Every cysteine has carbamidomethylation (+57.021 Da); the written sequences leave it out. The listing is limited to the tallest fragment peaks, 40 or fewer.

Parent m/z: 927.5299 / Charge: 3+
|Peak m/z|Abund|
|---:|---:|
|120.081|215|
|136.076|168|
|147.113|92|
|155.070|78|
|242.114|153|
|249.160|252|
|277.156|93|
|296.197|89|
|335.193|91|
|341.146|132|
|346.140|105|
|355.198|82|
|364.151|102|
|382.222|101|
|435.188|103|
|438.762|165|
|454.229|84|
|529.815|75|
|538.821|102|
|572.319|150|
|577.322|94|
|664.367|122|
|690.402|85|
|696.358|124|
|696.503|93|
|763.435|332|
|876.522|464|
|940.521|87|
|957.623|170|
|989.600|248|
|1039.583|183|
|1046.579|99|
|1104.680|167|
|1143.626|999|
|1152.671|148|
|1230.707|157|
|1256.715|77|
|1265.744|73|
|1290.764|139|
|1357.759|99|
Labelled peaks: 147.113 -> y1 +K, 335.193 -> y3 +TS, 577.322 -> y5 +EI, 690.402 -> y6 +L, 1046.579 -> y9 +NEI, 1143.626 -> y10 +P, 572.319 -> y10^2+, 1256.715 -> y11 +L, 1357.759 -> y12 +T, 277.156 -> b2 +YL, 940.521 -> b8, 1039.583 -> b9 +V, 1152.671 -> b10 +L, 1265.744 -> b11 +I, 249.160 -> a2, 341.146 -> internal-PNE, 454.229 -> internal-LPNE, 664.367 -> internal-PPELQV, 696.358 -> internal-PNEILE, 136.076 -> immonium Y
Best candidate: YLPPELQVVLISATLPNEILEITSK
ID confidence: 99%
Chemical formula: C129H214N28O39 | Bonds covered: 13 of 24 | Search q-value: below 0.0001 | From protein: RNA helicase (LOC101256152, A0A3Q7IVC4) | Protein positions: 205-229 | Neutral mass: 2779.568 Da

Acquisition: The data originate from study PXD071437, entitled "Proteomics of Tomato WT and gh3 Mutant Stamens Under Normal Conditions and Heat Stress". In terms of species, the sample is from Solanum lycopersicum. Sample conditions: strain: Micro-Tom; material: stamens from 10 mm floral buds. Cleavage enzyme: trypsin. Spectra were acquired on Q Exactive.